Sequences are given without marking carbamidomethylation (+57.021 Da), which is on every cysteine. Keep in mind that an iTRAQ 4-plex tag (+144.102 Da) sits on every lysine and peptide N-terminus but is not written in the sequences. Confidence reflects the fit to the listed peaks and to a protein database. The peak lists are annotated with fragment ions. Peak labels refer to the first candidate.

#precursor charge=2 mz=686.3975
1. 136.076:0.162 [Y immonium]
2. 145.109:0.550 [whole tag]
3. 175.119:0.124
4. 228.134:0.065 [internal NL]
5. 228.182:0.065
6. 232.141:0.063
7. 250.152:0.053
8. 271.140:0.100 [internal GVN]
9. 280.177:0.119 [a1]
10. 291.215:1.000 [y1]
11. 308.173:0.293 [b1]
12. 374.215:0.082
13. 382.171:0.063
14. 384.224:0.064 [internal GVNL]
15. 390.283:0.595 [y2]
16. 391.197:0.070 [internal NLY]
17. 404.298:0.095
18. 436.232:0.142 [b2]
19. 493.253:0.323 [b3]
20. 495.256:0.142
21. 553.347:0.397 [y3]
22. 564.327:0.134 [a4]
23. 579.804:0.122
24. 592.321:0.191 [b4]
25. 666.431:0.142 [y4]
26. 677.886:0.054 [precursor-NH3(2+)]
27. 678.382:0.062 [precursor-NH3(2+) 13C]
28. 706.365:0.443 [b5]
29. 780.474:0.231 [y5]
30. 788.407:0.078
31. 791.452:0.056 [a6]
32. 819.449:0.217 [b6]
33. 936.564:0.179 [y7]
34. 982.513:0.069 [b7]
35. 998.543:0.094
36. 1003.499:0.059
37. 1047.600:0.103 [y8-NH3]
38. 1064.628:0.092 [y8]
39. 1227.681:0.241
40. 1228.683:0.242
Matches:
- YQGVNLYVK (99%)
Modifications: only the fixed ones
Elemental formula: C59[13C]6H102N14[15N]2O16
Theoretical neutral mass: 1370.7802 Da
Mass error: +0.2 ppm
Explained intensity: 79%
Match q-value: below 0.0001
Observed mass: 1370.780 Da
Stretches of unproven order: none

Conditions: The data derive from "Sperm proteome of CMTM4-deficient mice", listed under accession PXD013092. This one is from Mus musculus. Conditions of this sample: material: sperm; itraq mix: Cmtm4 knockout and wild type. Digestion protease: trypsin. Acquisition instrument: Q Exactive.